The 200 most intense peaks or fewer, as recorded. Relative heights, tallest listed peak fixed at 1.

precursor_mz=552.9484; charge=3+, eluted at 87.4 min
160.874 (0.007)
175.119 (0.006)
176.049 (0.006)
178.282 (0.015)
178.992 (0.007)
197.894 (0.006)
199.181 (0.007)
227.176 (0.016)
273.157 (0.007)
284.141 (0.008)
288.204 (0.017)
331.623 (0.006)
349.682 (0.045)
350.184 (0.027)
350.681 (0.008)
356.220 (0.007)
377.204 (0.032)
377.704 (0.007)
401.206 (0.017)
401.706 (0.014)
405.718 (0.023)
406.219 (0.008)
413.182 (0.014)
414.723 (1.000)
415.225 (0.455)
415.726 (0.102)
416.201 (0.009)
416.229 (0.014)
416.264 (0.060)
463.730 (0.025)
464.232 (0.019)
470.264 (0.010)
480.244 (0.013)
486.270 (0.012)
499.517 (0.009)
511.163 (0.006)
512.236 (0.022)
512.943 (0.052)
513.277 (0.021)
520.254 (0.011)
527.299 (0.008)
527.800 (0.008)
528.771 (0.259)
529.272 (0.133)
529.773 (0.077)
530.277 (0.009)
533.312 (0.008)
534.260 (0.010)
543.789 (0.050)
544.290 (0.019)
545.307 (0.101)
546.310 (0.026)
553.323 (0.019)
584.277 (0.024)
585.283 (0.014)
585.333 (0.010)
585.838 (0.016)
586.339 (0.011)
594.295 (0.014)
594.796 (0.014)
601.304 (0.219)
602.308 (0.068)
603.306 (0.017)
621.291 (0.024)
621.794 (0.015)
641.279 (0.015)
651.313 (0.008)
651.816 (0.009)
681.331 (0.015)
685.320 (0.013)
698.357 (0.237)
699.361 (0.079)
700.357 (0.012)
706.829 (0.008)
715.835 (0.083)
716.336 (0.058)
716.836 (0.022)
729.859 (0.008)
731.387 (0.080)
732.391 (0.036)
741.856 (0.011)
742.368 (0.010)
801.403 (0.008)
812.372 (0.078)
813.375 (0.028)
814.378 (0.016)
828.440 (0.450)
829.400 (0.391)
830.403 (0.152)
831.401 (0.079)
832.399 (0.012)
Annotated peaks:
  414.723 y6++
  415.225 y6++ isotope
  828.440 y6+
  829.400 b7+
  528.771 y8++
  698.357 b6+
  601.304 b5+
  830.403 b7+ isotope
  529.272 y8++ isotope
  415.726 y6++ 2nd isotope
  545.307 y4+
  715.835 y11++
  731.387 y5+
  699.361 b6+ isotope
  831.401 b7+ 2nd isotope
  812.372 b7-NH3+
  529.773 y8++ 2nd isotope
  602.308 b5+ isotope
  416.264 y3+
  716.336 y11++ isotope
  732.391 y5+ isotope
  813.375 b7-NH3+ isotope
  546.310 y4+ isotope
  584.277 b5-NH3+
  405.718 y6-H2O++
  716.836 y11++ 2nd isotope
  512.236 int. PMPW
  288.204 y2+
  603.306 b5+ 2nd isotope
  814.378 b7-NH3+ 2nd isotope
  227.176 b2+
  681.331 b6-NH3+
  641.279 int. PMPWE
  594.796 y9++ isotope
  416.229 y6++ 3rd isotope
  594.295 y9++
  585.283 b5-NH3+ isotope
  413.182 int. PWE
  480.244 y7++
  832.399 b7+ 3rd isotope
  520.254 y8-NH3++
  470.264 b4+
  651.816 y10++ isotope
  530.277 y8++ 3rd isotope
  284.141 int. PW
  801.403 a7+
  651.313 y10++
  706.829 y11-H2O++
  406.219 y6-H2O++ isotope
  527.299 y4-H2O+
  273.157 y4++
  356.220 b3+
  199.181 a2+
  175.119 y1+
Proposed peptide: LLENMPMPWEQIR (confidence 0.99)
Formula: C74H117N19O20S2
Calculated monoisotopic mass: 1655.8164 Da
Error: +4.2 ppm
Cleavages seen: 11 of 12
Taxon: Mus musculus
Measured neutral mass: 1655.823 Da
Residues the ladder does not order: none

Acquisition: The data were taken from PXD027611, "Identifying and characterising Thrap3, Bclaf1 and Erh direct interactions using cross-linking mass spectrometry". Species of origin: Mus musculus. The sample: strain: mouse embryonic stem cells; material: nuclear extract; treatment: DSSO cross-linking; extract: anti-ARID1A immunoprecipitation, high-pH reversed-phase fractionated. Peptides were produced with trypsin as the protease. Acquisition details: instrument Orbitrap Fusion Lumos, fragmentation CID.